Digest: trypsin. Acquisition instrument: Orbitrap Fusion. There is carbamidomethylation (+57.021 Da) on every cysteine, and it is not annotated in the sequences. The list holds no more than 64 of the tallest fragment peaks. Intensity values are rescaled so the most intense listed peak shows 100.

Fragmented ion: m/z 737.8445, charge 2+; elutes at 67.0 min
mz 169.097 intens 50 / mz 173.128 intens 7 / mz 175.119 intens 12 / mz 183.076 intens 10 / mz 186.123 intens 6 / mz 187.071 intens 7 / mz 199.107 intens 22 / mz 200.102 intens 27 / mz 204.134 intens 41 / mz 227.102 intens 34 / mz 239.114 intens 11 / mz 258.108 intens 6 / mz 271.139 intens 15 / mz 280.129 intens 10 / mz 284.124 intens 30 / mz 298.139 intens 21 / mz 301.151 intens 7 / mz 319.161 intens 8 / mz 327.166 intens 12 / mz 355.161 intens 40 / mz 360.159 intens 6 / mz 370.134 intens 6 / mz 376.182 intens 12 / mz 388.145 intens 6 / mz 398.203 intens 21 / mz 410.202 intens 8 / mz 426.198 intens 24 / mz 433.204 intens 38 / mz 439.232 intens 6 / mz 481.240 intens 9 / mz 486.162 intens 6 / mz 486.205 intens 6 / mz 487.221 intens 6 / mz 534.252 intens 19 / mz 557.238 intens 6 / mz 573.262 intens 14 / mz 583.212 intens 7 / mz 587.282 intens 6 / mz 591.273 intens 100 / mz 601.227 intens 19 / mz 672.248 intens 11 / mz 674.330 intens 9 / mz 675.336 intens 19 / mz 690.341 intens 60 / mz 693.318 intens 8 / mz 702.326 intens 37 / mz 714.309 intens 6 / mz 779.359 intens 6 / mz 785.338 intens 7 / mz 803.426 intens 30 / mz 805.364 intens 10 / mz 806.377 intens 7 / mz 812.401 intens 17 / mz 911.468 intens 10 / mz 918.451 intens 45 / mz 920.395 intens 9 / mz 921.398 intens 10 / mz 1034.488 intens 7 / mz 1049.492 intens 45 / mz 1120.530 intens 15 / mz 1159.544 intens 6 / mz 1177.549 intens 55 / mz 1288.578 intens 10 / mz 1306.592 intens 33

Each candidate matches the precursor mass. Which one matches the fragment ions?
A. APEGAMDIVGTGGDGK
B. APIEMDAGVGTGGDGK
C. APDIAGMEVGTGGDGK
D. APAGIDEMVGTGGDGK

Result: A, APEGAMDIVGTGGDGK. b and y ions matched: 19 for A, 11 for B, 13 for C and 11 for D.

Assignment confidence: firm
Explained peaks: y2 = 204.134, y3 = 319.161, y4 = 376.182, y5 = 433.204, y6 = 534.252, y7 = 591.273, y8 = 690.341, y9 = 803.426, y10 = 918.451, y11 = 1049.492, y12 = 1120.530, y13 = 1177.549, y14 = 1306.592, y15 2+ = 702.326, b2 = 169.097, b3 = 298.139, b4 = 355.161, b5 = 426.198, b6 = 557.238, y2-H2O = 186.123, y3-H2O = 301.151, y7-H2O = 573.262, y13-H2O = 1159.544, y14-H2O = 1288.578, y15-H2O 2+ = 693.318, b3-H2O = 280.129, a4 = 327.166, a5 = 398.203, internal EG = 187.071, internal PE-CO = 199.107, internal PE = 227.102, internal EGA = 258.108, internal PEG = 284.124, internal MDI = 360.159, internal PEGAMD = 601.227
Looks chimeric with: TVTHIDMPMSPSR (2+), giving y1 = 175.119, b4 = 439.232, y6 = 674.330, y7 = 805.364, y8 = 920.395